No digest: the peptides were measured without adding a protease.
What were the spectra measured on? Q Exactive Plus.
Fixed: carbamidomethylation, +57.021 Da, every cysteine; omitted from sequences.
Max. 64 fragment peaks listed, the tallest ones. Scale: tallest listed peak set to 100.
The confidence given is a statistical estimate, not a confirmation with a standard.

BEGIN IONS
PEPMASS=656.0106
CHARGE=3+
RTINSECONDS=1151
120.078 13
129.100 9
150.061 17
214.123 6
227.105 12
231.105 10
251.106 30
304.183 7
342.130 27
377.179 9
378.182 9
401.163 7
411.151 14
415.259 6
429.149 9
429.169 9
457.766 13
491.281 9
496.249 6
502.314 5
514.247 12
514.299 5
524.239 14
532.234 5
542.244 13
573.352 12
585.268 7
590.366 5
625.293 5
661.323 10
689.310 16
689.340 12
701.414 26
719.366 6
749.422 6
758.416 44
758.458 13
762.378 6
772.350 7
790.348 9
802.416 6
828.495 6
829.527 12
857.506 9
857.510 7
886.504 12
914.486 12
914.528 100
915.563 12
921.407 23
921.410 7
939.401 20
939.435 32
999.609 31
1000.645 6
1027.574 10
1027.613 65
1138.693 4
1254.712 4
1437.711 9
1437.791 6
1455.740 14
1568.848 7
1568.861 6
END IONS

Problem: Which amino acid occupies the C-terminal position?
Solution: Residue: methionine (M).

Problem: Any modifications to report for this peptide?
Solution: None.

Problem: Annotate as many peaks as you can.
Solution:
| m/z | ion |
|---|---|
| 150.061 | y1 |
| 251.106 | y2 |
| 939.401 | y8 |
| 502.314 | b4 |
| 573.352 | b5 |
| 701.414 | b6 |
| 758.416 | b7 |
| 857.506 | b8 |
| 914.528 | b9 |
| 457.766 | b9^2+ |
| 1027.613 | b10 |
| 514.299 | b10^2+ |
| 1455.740 | b14 |
| 1568.848 | b15 |
| 921.407 | y8-H2O |
| 719.366 | b14-H2O^2+ |
| 999.609 | a10 |
| 227.105 | PE internal |
| 342.130 | PED internal |
| 542.244 | PEDSI internal |

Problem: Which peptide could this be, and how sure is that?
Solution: FRVVAQGVGIPEDSIFTM (almost certain)

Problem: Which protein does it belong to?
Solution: Protein AMBP (AMBP, P02760), residues 165 to 182.

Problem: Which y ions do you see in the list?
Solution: y1, y2 and y8.